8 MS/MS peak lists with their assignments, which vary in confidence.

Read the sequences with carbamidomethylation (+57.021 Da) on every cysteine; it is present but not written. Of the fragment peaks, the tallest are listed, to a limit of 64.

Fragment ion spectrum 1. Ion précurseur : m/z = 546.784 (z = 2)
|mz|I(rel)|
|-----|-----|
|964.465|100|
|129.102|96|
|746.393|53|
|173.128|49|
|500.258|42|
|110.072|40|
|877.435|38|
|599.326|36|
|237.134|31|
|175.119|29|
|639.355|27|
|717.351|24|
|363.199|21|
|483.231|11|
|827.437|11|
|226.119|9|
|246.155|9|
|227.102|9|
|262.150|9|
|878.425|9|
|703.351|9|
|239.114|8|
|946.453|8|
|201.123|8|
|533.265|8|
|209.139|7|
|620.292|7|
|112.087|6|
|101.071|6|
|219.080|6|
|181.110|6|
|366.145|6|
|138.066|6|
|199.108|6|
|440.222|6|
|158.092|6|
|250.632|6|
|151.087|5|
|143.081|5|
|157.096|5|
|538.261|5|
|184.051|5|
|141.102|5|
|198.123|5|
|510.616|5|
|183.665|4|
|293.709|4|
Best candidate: KSMFVHTSR (confidence 0.99)
From protein: Large ribosomal subunit protein uL3 (rpl-3, P59671); Residues: 341-349; Measured neutral mass: 1091.553 Da
Assignments: imm(H) at 110.07, imm(R-NH3) at 112.09, y1-NH3+ at 158.09, y1+ at 175.12, b2-H2O+ at 198.12, b2-NH3+ at 199.11, int. VH-CO at 209.14, int. SM at 219.08, int. VH at 237.13, b4-NH3++ at 239.11, y4++ at 250.63, y2+ at 262.15, y3+ at 363.20, y4-NH3+ at 483.23, y4+ at 500.26, y5+ at 599.33, y6+ at 746.39, y7+ at 877.44, y8-H2O+ at 946.45, y8+ at 964.47

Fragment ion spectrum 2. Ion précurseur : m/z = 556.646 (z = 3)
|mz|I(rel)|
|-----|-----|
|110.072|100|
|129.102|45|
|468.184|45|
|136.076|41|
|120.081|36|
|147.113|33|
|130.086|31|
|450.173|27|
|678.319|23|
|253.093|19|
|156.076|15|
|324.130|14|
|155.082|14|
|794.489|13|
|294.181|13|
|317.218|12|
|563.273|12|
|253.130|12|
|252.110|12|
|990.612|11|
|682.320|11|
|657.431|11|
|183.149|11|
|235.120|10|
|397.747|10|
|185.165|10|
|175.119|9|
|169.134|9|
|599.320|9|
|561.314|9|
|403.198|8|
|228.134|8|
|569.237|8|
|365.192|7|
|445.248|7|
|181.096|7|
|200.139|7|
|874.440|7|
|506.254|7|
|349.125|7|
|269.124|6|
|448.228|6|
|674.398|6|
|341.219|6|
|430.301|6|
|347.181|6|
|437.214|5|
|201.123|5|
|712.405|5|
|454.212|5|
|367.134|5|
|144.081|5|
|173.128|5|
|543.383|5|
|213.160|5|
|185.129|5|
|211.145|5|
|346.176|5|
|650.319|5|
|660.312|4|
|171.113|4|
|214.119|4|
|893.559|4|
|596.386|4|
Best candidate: HDNTPLPVHNLIGLK (confidence 0.99)
From protein: Phosphatidylethanolamine N-methyltransferase (chol-1, Q7SAJ6); Residues: 369-383; Measured neutral mass: 1666.916 Da
Assignments: imm(H) at 110.07, y1-H2O+ at 129.10, y1-NH3+ at 130.09, y1+ at 147.11, int. IG at 171.11, int. PL-CO at 183.15, int. NL-CO at 200.14, int. PL at 211.15, int. NL at 228.13, int. HN at 252.11, b2+ at 253.09, y3+ at 317.22, int. NLI at 341.22, b3-H2O+ at 349.13, int. HNL at 365.19, b3+ at 367.13, y7++ at 397.75, y4+ at 430.30, int. PVHN at 448.23, b4-H2O+ at 450.17, b4+ at 468.18, b9++ at 506.25, y5+ at 543.38, int. PVHNL at 561.31, b10++ at 563.27, y6+ at 657.43, b6-H2O+ at 660.31, int. PVHNLI at 674.40, b6+ at 678.32, y7+ at 794.49, b8+ at 874.44, y8+ at 893.56, y9+ at 990.61

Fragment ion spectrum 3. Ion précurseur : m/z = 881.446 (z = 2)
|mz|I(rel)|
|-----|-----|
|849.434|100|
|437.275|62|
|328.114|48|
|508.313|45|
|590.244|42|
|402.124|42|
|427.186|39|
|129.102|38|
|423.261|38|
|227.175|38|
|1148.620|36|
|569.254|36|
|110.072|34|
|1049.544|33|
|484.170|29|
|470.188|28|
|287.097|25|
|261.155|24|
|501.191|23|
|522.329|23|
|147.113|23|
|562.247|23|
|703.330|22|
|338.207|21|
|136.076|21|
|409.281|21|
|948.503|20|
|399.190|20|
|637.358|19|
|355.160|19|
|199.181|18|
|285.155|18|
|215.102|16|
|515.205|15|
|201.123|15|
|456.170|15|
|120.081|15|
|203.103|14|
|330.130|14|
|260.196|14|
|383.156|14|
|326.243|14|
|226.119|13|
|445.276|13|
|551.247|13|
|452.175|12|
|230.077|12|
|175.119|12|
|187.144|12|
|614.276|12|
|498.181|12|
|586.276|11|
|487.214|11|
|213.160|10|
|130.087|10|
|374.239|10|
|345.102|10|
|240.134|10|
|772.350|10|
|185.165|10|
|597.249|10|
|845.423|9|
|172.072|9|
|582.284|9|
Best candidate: VDDNGIVTVPDDVYLK (confidence 0.99)
From protein: Acetyl-CoA carboxylase (NCU08535, Q7SBL5); Residues: 206-221; Measured neutral mass: 1760.877 Da
Assignments: y1-H2O+ at 129.10, y1-NH3+ at 130.09, imm(Y) at 136.08, y1+ at 147.11, b2+ at 215.10, y2+ at 260.20, int. NGI at 285.16, int. DNG at 287.10, int. PDD at 328.11, b3+ at 330.13, int. DDN at 345.10, int. DDNG at 402.12, y3+ at 423.26, b5-NH3+ at 484.17, b5+ at 501.19, y4+ at 522.33, int. PDDVY at 590.24, b6-NH3+ at 597.25, b6+ at 614.28, y5+ at 637.36, int. PDDVYL at 703.33, y7+ at 849.43, y8+ at 948.50, y9+ at 1049.54, y10+ at 1148.62

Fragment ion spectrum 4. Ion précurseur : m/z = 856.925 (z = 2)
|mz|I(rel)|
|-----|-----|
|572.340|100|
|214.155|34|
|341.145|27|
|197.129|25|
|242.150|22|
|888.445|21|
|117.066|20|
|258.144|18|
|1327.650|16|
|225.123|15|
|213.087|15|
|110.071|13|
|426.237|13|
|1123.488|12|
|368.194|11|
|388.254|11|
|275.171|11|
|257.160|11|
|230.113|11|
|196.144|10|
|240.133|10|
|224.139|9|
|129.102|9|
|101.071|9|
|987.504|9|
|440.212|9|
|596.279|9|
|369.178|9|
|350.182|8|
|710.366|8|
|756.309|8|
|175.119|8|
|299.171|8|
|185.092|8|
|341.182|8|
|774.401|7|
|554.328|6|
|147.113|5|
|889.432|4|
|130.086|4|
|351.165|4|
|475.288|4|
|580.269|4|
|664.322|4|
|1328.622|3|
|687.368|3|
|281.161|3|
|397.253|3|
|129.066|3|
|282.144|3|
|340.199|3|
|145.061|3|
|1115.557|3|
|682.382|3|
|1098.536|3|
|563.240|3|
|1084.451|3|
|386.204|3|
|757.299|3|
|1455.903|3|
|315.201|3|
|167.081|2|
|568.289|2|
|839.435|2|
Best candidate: QLGSPDQVNSDPSLQK (confidence 0.99)
From protein: Coatomer subunit alpha (NCU10066, Q7S028); Residues: 1070-1085; Measured neutral mass: 1711.835 Da
Assignments: a1+ at 101.07, int. GS-CO at 117.07, y1-H2O+ at 129.10, y1-NH3+ at 130.09, int. GS at 145.06, y1+ at 147.11, int. SP-H2O at 167.08, int. SP at 185.09, int. PD at 213.09, a2+ at 214.16, b2-H2O+ at 224.14, b2-NH3+ at 225.12, b2+ at 242.15, y2-H2O+ at 257.16, y2-NH3+ at 258.14, y2+ at 275.17, b3-H2O+ at 281.16, b3-NH3+ at 282.14, b3+ at 299.17, int. PDQ at 341.15, b4-H2O+ at 368.19, b4-NH3+ at 369.18, b4+ at 386.20, y3+ at 388.25, int. PSLQ at 426.24, int. PDQV at 440.21, y4+ at 475.29, y5-H2O+ at 554.33, y5+ at 572.34, b6-H2O+ at 580.27, y12++ at 664.32, y6+ at 687.37, y7+ at 774.40, y8+ at 888.45, y9+ at 987.50, y10-NH3+ at 1098.54, y12+ at 1327.65

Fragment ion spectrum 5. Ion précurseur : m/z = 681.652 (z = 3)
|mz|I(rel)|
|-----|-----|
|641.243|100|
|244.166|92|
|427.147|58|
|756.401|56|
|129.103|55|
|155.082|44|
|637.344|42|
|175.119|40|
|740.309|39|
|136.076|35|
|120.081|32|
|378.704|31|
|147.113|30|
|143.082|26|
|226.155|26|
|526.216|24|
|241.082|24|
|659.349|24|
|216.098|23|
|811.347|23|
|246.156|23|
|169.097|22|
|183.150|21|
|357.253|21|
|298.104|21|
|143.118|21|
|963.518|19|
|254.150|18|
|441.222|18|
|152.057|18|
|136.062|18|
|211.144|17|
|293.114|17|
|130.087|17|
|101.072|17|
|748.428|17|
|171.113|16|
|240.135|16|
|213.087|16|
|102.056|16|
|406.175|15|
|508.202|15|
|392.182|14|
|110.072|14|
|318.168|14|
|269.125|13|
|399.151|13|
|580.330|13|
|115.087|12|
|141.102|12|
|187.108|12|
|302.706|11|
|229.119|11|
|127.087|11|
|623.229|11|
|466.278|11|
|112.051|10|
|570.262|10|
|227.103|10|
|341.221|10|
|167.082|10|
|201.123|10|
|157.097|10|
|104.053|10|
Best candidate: GTPGPGNFPFS[+79.9663]PGLGGGPPPR (confidence 0.50); GT[+79.9663]PGPGNFPFSPGLGGGPPPR (confidence 0.10)
Measured neutral mass: 2041.934 Da
Assignments for the first candidate: imm(F) at 120.08, y1+ at 175.12, y4+ at 466.28, y6+ at 580.33, y7+ at 637.34

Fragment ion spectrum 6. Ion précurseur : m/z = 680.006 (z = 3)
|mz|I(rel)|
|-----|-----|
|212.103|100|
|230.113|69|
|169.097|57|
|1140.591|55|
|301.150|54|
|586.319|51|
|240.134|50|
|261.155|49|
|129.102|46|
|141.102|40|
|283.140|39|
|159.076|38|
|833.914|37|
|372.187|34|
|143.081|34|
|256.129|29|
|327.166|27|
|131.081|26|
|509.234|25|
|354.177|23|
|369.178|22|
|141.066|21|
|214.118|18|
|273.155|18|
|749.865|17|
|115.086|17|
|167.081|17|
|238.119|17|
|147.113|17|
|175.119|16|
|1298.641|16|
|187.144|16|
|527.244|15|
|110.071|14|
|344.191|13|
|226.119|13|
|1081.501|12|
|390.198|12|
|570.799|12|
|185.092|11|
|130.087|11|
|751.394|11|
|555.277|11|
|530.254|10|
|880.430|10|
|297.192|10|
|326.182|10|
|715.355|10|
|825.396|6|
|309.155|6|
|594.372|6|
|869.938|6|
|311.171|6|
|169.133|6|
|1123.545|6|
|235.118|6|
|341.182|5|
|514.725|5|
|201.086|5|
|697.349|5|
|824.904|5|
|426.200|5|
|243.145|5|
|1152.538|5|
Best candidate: ASAAAPAAEGTPAKEEPVENK (confidence 0.99)
From protein: Mitochondrial intermembrane space import and assembly protein 40 (mia-40, Q7S3S2); Residues: 256-276; Measured neutral mass: 2036.996 Da
Assignments: int. AA-CO at 115.09, y1-H2O+ at 129.10, y1-NH3+ at 130.09, y2++ at 131.08, b2-H2O+ at 141.07, int. AP-CO at 141.10, int. AA at 143.08, y1+ at 147.11, b2+ at 159.08, int. AP at 169.10, int. AE at 201.09, b3-H2O+ at 212.10, int. AAA at 214.12, b3+ at 230.11, int. GTP-H2O at 238.12, int. AAP at 240.13, y2-H2O+ at 243.15, int. GTP at 256.13, y2+ at 261.16, a4+ at 273.16, b4-H2O+ at 283.14, int. PAK at 297.19, b4+ at 301.15, int. AAAP at 311.17, int. GTPA at 327.17, a5+ at 344.19, b5-H2O+ at 354.18, int. PAAE at 369.18, b5+ at 372.19, y3+ at 390.20, int. PAAEG at 426.20, int. PAAEGT at 527.24, int. PAKEE at 555.28, y10++ at 570.80, y5+ at 586.32, y6-H2O+ at 697.35, y6+ at 715.36, y14++ at 749.87, b18++ at 824.90, y16-NH3++ at 825.40, y16++ at 833.91, y10+ at 1140.59, y12+ at 1298.64

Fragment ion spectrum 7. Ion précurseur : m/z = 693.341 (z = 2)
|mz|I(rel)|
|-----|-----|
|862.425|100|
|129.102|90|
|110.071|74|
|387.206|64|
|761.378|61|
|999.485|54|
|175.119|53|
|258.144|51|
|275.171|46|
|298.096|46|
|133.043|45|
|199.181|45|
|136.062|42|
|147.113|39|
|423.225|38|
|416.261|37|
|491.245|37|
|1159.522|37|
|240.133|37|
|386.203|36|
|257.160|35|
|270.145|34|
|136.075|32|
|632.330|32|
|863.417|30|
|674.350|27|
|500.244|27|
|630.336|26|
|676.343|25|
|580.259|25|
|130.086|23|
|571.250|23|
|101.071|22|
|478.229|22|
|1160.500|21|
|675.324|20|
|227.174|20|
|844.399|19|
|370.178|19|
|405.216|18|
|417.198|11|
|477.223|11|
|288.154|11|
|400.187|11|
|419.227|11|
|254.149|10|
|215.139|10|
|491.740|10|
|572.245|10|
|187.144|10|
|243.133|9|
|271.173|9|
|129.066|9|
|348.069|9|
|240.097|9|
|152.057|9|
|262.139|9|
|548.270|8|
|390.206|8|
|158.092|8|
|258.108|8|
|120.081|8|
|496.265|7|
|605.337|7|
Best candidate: LLCHTESEGALR (confidence 0.90)
From protein: Large ribosomal subunit protein uL1m (mrpl1, Q1K699); Residues: 171-182; Measured neutral mass: 1384.667 Da
Assignments: int. GA-CO at 101.07, imm(H) at 110.07, int. GA at 129.07, imm(C(cam)) at 133.04, y1-NH3+ at 158.09, y1+ at 175.12, a2+ at 199.18, b2+ at 227.17, int. EGA-H2O at 240.10, int. EGA at 258.11, y2-NH3+ at 271.17, int. CH at 298.10, b3+ at 387.21, y4+ at 416.26, y9-H2O++ at 491.25, y9++ at 500.24, y10-H2O++ at 571.25, y10++ at 580.26, y6+ at 632.33, y7+ at 761.38, y8+ at 862.43, y9+ at 999.49, y10+ at 1159.52

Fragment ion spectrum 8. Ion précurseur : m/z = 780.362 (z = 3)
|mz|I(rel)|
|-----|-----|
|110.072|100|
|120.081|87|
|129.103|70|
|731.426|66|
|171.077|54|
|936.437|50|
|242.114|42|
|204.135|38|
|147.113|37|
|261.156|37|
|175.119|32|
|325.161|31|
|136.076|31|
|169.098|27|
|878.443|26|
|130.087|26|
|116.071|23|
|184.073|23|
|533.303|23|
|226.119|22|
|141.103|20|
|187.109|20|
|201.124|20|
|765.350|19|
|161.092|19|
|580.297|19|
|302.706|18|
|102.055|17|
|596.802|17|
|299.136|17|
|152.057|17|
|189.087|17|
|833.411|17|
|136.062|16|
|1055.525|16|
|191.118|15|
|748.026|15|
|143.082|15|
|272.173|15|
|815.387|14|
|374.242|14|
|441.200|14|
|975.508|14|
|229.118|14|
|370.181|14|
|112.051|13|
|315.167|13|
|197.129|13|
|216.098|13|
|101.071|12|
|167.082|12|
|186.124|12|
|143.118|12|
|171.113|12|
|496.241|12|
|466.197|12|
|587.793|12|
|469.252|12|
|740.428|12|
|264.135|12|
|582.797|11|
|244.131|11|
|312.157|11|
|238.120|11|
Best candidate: RSGS[+79.9663]VVQGNTSHLPVDEYEGK (confidence 0.40); RS[+79.9663]GSVVQGNTSHLPVDEYEGK (confidence 0.20); RSGSVVQGNTS[+79.9663]HLPVDEYEGK (confidence 0.15); RSGSVVQGNT[+79.9663]SHLPVDEYEGK (confidence 0.10)
From protein: Syntaxin (NCU07939, Q7S9X9); Residues: 226-246; Measured neutral mass: 2338.064 Da
Assignments for the first candidate: imm(Q) at 101.07, imm(E) at 102.06, imm(H) at 110.07, y1-H2O+ at 129.10, y1-NH3+ at 130.09, imm(Y) at 136.08, y1+ at 147.11, y2-H2O+ at 186.12, y2-NH3+ at 187.11, y2+ at 204.14, int. PVD at 312.16, y3-H2O+ at 315.17, b4-H3PO4+ at 370.18, int. PVDE at 441.20, b5-H3PO4+ at 469.25, y4+ at 496.24, b12-H3PO4++ at 596.80, y8+ at 936.44, b11-H3PO4+ at 1055.53

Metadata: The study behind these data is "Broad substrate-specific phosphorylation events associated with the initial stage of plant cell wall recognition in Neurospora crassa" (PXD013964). Organism of origin: Neurospora crassa. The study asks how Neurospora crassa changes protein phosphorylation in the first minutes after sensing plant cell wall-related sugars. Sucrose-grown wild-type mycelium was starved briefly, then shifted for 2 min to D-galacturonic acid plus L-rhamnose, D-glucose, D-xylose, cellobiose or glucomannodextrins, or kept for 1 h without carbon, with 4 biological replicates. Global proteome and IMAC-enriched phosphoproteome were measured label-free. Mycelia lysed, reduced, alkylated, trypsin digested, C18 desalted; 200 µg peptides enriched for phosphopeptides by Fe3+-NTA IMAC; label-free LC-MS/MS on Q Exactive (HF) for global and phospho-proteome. enzyme=trypsin.